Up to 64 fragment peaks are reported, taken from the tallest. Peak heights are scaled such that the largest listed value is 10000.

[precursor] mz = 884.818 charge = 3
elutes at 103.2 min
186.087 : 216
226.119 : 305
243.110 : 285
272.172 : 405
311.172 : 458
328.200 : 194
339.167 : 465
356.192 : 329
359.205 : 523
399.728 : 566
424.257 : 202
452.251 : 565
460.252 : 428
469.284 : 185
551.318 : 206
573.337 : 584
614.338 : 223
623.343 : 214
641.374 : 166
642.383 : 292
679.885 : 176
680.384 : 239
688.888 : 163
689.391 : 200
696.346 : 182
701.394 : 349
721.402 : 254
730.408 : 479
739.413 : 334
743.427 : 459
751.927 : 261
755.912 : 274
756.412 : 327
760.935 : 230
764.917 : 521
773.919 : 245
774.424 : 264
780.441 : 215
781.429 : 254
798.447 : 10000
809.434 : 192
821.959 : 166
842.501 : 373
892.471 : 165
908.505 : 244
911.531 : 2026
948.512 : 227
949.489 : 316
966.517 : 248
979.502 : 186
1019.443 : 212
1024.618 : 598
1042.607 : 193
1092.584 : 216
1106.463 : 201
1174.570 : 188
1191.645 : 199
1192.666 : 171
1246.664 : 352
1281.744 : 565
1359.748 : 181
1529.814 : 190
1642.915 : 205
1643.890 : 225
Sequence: QGGLLVNFHPSILTC(triox)LLPQLTSPR
Match probability: 0.90
Mods: trioxidation on C15; Chemical formula: C118H194N32O35S; Share of listed intensity explained: 74%; Bonds covered: 16 of 23; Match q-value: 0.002; Taxon: Homo sapiens; Measured neutral mass: 2651.432 Da; Order taken from the database: Q1-G2, V6-H9, P10-S11, P23-R24
Annotation: 186.087 b2 | 226.119 int(PQ) | 243.110 b3 | 272.172 y2 | 328.200 a4 | 339.167 b4-NH3 | 356.192 b4 | 359.205 y3 | 399.728 y7^2 | 452.251 b5-NH3 | 460.252 y4 | 469.284 b5 | 551.318 b6-NH3 | 573.337 y5 | 623.343 b12-H2O^2 | 679.885 b13-H2O^2 | 680.384 b13-NH3^2 | 688.888 b13^2 | 689.391 b13^2 iso1 | 701.394 y6 | 730.408 b14-H2O^2 | 739.413 b14^2 | 751.927 y13^2 | 780.441 y7-H2O | 781.429 y7-NH3 | 798.447 y7 | 911.531 y8 | 948.512 b9-H2O | 949.489 b9-NH3 | 966.517 b9 | 1024.618 y9 | 1092.584 y19^2 | 1246.664 b12-NH3 | 1359.748 b13-NH3

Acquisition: Sample from Homo sapiens. The sample: material: anti-Flag immunoprecipitate from whole-cell lysate; extract: Flag affinity pull-down, SDS-PAGE gel bands. Proteins were proteolysed with trypsin. Data were collected with HCD fragmentation on Q Exactive HF.